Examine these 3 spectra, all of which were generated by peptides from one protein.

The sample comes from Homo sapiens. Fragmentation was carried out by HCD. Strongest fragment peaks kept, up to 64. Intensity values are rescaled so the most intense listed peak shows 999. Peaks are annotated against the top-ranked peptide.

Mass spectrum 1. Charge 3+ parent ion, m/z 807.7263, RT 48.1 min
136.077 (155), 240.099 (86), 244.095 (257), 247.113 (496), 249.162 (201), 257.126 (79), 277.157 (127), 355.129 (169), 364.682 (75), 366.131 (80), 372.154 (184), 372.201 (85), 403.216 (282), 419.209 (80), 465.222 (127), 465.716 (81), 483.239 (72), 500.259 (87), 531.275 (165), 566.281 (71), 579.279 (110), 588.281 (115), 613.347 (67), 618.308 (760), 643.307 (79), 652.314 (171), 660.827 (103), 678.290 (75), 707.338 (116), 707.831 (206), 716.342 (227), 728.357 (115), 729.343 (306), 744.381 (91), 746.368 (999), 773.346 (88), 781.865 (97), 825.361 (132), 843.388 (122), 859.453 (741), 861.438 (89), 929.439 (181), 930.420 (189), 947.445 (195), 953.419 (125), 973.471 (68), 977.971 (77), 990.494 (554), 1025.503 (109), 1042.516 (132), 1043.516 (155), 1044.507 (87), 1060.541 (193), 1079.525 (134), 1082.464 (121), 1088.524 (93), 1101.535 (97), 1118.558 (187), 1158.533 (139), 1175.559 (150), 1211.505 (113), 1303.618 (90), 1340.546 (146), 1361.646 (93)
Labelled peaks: 247.113 is y2, 403.216 is y3, 531.275 is y4, 618.308 is y5, 859.453 is y7, 990.494 is y8, 1118.558 is y9, 1361.646 is y11, 746.368 is b6, 947.445 is b8, 1175.559 is b10, 588.281 is b10^2+, 1303.618 is b11, 652.314 is b11^2+, 716.342 is b12^2+, 781.865 is b13^2+, 973.471 is y8-NH3, 1101.535 is y9-NH3, 1088.524 is y18-H2O^2+, 419.209 is b4-NH3, 566.281 is b5-NH3, 728.357 is b6-H2O, 729.343 is b6-NH3, 364.682 is b6-H2O^2+, 843.388 is b7-NH3, 929.439 is b8-H2O, 930.420 is b8-NH3, 465.222 is b8-H2O^2+, 465.716 is b8-NH3^2+, 1042.516 is b9-H2O, 1158.533 is b10-NH3, 579.279 is b10-H2O^2+, 643.307 is b11-H2O^2+, 707.338 is b12-H2O^2+, 707.831 is b12-NH3^2+, 773.346 is b13-NH3^2+, 1079.525 is b18-NH3^2+, 244.095 is int(DQ), 257.126 is int(QQ), 372.154 is int(DQQ), 372.201 is int(SQR), 500.259 is int(QSQR), 136.077 is immonium Y, 1043.516 is b9-H2O M+1
Proposed peptides:
#1 QVAHFYNSIDQQMIQSQRPM (0.99)

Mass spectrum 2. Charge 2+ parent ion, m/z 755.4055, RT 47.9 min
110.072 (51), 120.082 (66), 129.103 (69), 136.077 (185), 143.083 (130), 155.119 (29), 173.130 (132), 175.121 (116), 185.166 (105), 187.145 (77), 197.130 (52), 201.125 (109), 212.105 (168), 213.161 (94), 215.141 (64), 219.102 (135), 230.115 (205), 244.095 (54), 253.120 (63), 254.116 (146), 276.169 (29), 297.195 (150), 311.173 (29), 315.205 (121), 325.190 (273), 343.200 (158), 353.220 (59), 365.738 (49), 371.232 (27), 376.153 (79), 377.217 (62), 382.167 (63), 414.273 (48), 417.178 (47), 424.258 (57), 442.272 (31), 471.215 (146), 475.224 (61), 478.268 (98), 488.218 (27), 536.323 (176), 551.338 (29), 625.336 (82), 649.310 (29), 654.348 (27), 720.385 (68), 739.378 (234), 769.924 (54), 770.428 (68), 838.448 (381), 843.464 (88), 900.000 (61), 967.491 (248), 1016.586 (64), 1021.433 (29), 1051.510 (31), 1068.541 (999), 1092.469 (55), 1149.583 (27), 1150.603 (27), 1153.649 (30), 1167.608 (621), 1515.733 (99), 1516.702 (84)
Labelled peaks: 175.121 is y1, 276.169 is y2, 377.217 is y3, 478.268 is y4, 625.336 is y5, 739.378 is y6, 838.448 is y7, 967.491 is y8, 1068.541 is y9, 1167.608 is y10, 143.083 is b2, 230.115 is b3, 343.200 is b4, 442.272 is b5, 1051.510 is y9-NH3, 212.105 is b3-H2O, 325.190 is b4-H2O, 424.258 is b5-H2O, 654.348 is b7-H2O, 315.205 is a4, 414.273 is a5, 173.130 is int(SI-CO), 185.166 is int(IV-CO), 201.125 is int(SI), 213.161 is int(IV), 371.232 is int(ASIV), 120.082 is immonium F
Proposed peptides:
#1 AASIVTEVNFTTTR (0.99)

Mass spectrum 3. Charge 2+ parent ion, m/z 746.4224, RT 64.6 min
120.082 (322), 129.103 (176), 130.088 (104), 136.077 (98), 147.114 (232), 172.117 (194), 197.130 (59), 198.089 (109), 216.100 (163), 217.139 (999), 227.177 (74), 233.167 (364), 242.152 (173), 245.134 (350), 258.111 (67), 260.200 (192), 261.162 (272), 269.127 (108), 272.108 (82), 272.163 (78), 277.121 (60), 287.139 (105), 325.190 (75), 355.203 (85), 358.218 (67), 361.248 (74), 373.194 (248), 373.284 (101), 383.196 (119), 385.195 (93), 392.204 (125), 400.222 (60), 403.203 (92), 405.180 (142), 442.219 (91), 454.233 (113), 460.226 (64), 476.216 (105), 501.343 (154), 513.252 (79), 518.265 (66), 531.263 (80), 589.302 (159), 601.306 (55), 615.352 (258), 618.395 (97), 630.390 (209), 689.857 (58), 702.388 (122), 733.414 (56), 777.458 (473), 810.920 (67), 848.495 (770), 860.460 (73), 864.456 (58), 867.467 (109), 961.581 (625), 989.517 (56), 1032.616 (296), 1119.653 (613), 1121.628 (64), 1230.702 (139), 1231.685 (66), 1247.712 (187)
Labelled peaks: 147.114 is y1, 260.200 is y2, 373.284 is y3, 501.343 is y4, 630.390 is y5, 777.458 is y6, 848.495 is y7, 961.581 is y8, 1032.616 is y9, 1119.653 is y10, 1247.712 is y11, 245.134 is b2, 373.194 is b3, 460.226 is b4, 531.263 is b5, 129.103 is y1-H2O, 130.088 is y1-NH3, 615.352 is y11-H2O^2+, 442.219 is b4-H2O, 513.252 is b5-H2O, 217.139 is a2, 198.089 is int(QS-H2O), 216.100 is int(QS), 227.177 is int(II), 242.152 is int(LQ), 258.111 is int(EQ), 269.127 is int(QSA-H2O), 272.163 is int(SAL), 277.121 is int(FE), 287.139 is int(QSA), 400.222 is int(LQSA), 405.180 is int(FEQ), 476.216 is int(AFEQ), 518.265 is int(FEQI), 120.082 is immonium F
Proposed peptides:
#1 MLQSALAFEQIIK (0.99)

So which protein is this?
Cytoplasmic dynein 2 heavy chain 1 (DYNC2H1, Q8NCM8).